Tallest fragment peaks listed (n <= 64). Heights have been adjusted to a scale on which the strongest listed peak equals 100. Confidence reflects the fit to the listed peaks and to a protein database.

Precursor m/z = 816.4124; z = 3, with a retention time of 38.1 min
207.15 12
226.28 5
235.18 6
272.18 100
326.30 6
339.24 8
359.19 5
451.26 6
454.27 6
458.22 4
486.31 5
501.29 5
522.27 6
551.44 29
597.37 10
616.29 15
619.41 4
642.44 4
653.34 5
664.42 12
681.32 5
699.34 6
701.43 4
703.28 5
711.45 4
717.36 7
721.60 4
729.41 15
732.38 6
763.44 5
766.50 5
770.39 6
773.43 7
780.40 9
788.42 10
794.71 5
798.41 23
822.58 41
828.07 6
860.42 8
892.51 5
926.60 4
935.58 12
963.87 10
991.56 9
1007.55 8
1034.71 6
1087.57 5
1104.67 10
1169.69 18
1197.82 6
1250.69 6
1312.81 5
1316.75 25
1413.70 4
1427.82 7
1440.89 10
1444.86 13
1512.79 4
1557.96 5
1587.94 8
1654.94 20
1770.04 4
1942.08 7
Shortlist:
- AYGDDPLQFGADYVIPKPLDPR (very high)
Modified residues: none; Molecular formula: C113H167N27O34; Mass error: -0.6 ppm; Explained intensity: 43%; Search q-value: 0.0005
Identified fragments:
207.15 12 a2
226.28 5 unknown
235.18 6 b2
272.18 100 y2
326.30 6 unknown
339.24 8 unknown
359.19 5 unknown
451.26 6 unknown
454.27 6 unknown
458.22 4 unknown
486.31 5 unknown
501.29 5 unknown
522.27 6 b5
551.44 29 unknown
597.37 10 y5
616.29 15 unknown
619.41 4 b6
642.44 4 unknown
653.34 5 unknown
664.42 12 unknown
681.32 5 unknown
699.34 6 unknown
701.43 4 unknown
703.28 5 unknown
711.45 4 unknown
717.36 7 unknown
721.60 4 unknown
729.41 15 unknown
732.38 6 b7
763.44 5 unknown
766.50 5 unknown
770.39 6 unknown
773.43 7 unknown
780.40 9 unknown
788.42 10 unknown
794.71 5 y14^2
798.41 23 unknown
822.58 41 y7
828.07 6 unknown
860.42 8 b8
892.51 5 unknown
926.60 4 unknown
935.58 12 y8
963.87 10 y17^2
991.56 9 unknown
1007.55 8 b9
1034.71 6 y9
1087.57 5 unknown
1104.67 10 unknown
1169.69 18 unknown
1197.82 6 y10
1250.69 6 b12
1312.81 5 y11
1316.75 25 unknown
1413.70 4 b13
1427.82 7 unknown
1440.89 10 y13
1444.86 13 unknown
1512.79 4 b14
1557.96 5 unknown
1587.94 8 y14
1654.94 20 unknown
1770.04 4 unknown
1942.08 7 unknown

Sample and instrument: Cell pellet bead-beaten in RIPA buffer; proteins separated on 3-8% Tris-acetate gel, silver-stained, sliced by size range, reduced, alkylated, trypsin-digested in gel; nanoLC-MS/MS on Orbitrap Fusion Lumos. The sample: run type: fraction series; organism: Candidatus Nanohaloarchaeum antarcticus with Halorubrum lacusprofundi (enrichment co-culture); material: cells (whole cell protein extract); extract: SDS-PAGE gel slice, in-gel trypsin digest; fraction: gel slice 175-315 kDa. The proteins had been digested by trypsin. The experiment used Orbitrap Fusion Lumos as its mass spectrometer. Expect fragment mass errors of up to 0.5 m/z.